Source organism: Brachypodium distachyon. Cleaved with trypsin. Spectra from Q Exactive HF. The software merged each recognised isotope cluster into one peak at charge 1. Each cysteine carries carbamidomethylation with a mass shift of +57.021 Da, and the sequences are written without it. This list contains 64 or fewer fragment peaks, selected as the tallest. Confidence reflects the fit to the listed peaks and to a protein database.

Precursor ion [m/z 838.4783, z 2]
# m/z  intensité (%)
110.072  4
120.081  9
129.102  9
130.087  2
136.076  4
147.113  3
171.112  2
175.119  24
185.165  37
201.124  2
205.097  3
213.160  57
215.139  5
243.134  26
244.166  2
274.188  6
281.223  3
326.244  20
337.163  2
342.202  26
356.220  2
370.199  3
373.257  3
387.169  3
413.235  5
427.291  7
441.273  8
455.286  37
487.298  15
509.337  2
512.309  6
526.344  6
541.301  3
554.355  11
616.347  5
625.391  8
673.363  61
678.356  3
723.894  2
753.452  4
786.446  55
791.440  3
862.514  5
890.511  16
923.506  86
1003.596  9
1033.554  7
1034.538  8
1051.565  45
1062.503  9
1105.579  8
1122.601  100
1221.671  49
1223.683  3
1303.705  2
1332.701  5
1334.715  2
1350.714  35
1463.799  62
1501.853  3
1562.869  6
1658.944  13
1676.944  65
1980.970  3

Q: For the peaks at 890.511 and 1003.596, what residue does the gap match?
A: Peak-to-peak difference 113.085; matches leucine or isoleucine (L/I), residue mass 113.084.

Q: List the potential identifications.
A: LVLEVAQHLGENVVR
Assignment confidence: 99%

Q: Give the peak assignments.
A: 110.072 immonium H, 171.112 int(VA), 175.119 y1+, 185.165 a2+, 213.160 b2+, 215.139 int(LE-CO), 243.134 int(LE), 274.188 y2+, 326.244 b3+, 337.163 int(AQH), 342.202 int(VLE), 373.257 y3+, 427.291 a4+, 441.273 int(VLEV), 455.286 b4+, 487.298 y4+, 554.355 b5+, 616.347 y5+, 625.391 b6+, 673.363 y6+, 723.894 y13-NH3++, 753.452 b7+, 786.446 y7+, 862.514 a8+, 890.511 b8+, 923.506 y8+, 1003.596 b9+, 1033.554 y9-H2O+, 1034.538 y9-NH3+, 1051.565 y9+, 1105.579 y10-NH3+, 1122.601 y10+, 1221.671 y11+, 1303.705 b12+, 1332.701 y12-H2O+, 1350.714 y12+, 1463.799 y13+, 1562.869 y14+